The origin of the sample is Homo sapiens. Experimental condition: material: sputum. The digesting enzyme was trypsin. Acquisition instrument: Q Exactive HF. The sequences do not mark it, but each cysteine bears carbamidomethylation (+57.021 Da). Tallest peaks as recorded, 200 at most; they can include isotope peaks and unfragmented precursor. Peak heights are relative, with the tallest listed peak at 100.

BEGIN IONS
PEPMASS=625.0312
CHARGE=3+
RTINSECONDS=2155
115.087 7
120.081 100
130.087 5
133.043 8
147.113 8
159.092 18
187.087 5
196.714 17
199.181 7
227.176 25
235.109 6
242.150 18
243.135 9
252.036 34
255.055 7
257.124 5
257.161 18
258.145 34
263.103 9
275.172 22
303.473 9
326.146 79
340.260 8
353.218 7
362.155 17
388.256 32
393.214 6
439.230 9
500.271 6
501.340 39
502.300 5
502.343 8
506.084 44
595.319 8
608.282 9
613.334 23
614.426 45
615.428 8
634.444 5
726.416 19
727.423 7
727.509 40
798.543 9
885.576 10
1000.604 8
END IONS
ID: VGLSQQLFDSALLLLQK (0.99)
Precursor mass error: -0.1 ppm
Backbone bonds with an ion: 11 of 16
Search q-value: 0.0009
Protein: BPI fold-containing family B member 2 (BPIFB2, Q8N4F0)
Residues: 257-273
Organism: Homo sapiens
Explained peaks: Imm-F 120.08; y5 614.43; y6 727.51; y4 501.34; y2-NH3 258.15; y3 388.26; internal LL 227.18; b6 613.33; y2 275.17; b7 726.42; internal QL 242.15; y2-H2O 257.16; y8 885.58; y7 798.54; internal FD 263.10; internal LLL 340.26; y4 iso1 502.34; y9 1000.60; y5 iso1 615.43; y1 147.11; b6-H2O 595.32; internal LL-CO 199.18; b7 iso1 727.42; internal FD-CO 235.11; y1-NH3 130.09; internal QQ 257.12